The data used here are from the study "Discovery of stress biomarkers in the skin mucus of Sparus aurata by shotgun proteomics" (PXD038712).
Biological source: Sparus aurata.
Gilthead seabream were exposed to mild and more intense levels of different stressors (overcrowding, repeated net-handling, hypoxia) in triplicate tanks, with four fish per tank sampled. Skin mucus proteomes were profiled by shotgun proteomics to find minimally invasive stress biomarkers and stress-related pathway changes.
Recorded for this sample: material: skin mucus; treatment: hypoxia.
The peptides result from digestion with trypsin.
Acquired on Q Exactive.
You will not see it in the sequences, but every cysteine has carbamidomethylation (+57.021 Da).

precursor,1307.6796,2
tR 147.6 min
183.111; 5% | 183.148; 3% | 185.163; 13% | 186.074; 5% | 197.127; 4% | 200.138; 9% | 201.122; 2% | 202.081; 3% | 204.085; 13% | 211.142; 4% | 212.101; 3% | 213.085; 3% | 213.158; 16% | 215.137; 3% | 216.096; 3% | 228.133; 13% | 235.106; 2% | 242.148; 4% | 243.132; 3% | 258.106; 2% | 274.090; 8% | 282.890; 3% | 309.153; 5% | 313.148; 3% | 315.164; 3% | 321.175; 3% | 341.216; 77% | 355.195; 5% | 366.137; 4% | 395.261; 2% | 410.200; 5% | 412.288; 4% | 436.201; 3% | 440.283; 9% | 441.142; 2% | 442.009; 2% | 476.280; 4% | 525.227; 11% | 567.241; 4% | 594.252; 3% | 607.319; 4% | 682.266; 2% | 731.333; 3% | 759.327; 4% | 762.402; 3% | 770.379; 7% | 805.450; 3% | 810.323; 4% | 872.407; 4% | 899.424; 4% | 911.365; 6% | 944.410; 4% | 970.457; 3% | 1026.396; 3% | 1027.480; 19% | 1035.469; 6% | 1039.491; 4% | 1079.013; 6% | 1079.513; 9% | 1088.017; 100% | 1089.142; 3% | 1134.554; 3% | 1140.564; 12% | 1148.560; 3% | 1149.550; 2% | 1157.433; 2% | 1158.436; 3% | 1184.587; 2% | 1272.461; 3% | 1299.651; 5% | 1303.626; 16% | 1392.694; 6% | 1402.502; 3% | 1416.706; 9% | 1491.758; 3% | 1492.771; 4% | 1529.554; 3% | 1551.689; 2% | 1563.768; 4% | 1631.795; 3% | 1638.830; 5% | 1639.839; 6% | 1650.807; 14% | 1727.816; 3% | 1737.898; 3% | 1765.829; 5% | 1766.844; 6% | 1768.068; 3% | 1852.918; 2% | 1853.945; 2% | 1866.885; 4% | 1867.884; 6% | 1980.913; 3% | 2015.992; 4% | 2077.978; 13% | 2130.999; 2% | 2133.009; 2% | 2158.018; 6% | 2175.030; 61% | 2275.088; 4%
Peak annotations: 215.137: a2, 243.132: b2, 762.402: b6, 805.450: y7, 970.457: b17-NH3²⁺, 1392.694: y13, 1491.758: y14, 1492.771: y14 iso1, 1638.830: y15, 1639.839: y15 iso1, 1737.898: y16, 1852.918: y17, 2015.992: y18
Ranking:
1. EILDKYDVFVGSQVTDFGEALLR (prob. 0.90)
Explained intensity: 6%
Bond coverage: 8 of 22
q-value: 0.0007
Organism: Sparus aurata
Neutral mass: 2613.345 Da